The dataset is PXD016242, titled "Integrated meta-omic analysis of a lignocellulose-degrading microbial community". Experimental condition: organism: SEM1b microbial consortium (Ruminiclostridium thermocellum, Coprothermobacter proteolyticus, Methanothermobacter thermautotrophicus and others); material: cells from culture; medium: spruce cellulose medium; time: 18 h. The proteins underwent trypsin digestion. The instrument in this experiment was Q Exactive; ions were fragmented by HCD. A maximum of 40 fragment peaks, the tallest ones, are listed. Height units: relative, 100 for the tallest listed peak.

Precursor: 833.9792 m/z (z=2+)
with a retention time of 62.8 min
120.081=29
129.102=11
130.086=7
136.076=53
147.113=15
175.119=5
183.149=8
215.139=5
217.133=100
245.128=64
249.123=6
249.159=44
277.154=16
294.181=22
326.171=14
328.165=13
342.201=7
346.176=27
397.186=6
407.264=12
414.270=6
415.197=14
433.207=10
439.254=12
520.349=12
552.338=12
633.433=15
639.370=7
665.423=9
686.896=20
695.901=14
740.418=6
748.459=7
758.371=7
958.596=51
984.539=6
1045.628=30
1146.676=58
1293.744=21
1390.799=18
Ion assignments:
m/z 120.08: immonium F
m/z 129.10: y1-H2O+
m/z 130.09: y1-NH3+
m/z 136.08: immonium Y
m/z 147.11: y1+
m/z 217.13: PF-CO internal
m/z 245.13: PF internal
m/z 249.12: FT internal
m/z 249.16: a2+
m/z 277.15: b2+
m/z 294.18: y2+
m/z 326.17: PID internal
m/z 328.17: PFT-H2O internal
m/z 342.20: IDL internal
m/z 346.18: PFT internal
m/z 407.26: y3+
m/z 433.21: PFTS internal
m/z 439.25: PIDL internal
m/z 520.35: y4+
m/z 552.34: PIDLL internal
m/z 633.43: y5+
m/z 665.42: PIDLLL internal
m/z 686.90: y12-H2O++
m/z 695.90: y12++
m/z 748.46: y6+
m/z 958.60: y8+
m/z 1045.63: y9+
m/z 1146.68: y10+
m/z 1293.74: y11+
m/z 1390.80: y12+
Matches: {"LYPFTSPIDLLLFK": "confident"}
Molecular formula: C84H127N15O20; Theoretical neutral mass: 1665.9382 Da; Precursor mass error: +3.4 ppm; Intensity explained: 91%; Bond coverage: 11 of 13; Source protein: Amine oxidase (Cthe_2149, A3DHC3); Location: 91-104; Protein's organism: Acetivibrio thermocellus